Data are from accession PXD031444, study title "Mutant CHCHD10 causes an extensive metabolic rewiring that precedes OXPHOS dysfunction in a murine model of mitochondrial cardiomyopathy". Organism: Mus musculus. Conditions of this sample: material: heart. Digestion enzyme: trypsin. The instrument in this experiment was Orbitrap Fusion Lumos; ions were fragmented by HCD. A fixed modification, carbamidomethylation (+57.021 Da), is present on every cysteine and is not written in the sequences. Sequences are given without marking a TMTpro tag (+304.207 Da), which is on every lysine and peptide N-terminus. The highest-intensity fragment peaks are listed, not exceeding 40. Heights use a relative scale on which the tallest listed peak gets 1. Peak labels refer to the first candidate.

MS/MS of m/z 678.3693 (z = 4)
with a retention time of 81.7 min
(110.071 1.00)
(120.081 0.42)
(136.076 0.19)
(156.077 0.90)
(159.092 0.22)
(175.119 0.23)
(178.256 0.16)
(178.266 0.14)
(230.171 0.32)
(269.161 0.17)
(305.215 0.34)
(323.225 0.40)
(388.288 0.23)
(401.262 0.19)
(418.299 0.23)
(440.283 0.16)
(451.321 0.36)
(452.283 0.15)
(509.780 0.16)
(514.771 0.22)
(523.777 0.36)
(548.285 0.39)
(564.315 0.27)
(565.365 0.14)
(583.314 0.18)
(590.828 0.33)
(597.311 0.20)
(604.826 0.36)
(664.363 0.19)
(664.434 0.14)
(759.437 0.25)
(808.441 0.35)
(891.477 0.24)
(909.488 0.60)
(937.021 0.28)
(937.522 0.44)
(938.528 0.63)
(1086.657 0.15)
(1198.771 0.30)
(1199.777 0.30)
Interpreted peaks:
imm H	110.071
imm F	120.081
imm Y	136.076
y1	156.077
y2	269.161
cleaved tag	305.215
b6-H2O++	514.771
b6++	523.777
b2	564.315
b7++	597.311
y11++	759.437
b4	808.441
b5-H2O	891.477
b5	909.488
Candidate: MQIMTHFPGAISDKIYIH
Match probability: 90%
PTMs: only the fixed ones
Theoretical neutral mass: 2709.4632 Da
Explained intensity: 45%
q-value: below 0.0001
From protein: D-beta-hydroxybutyrate dehydrogenase, mitochondrial (Bdh1, Q80XN0)
Protein positions: 326-343
Order not shown by the fragments: M1-Q2, I3-M4, P8-Y16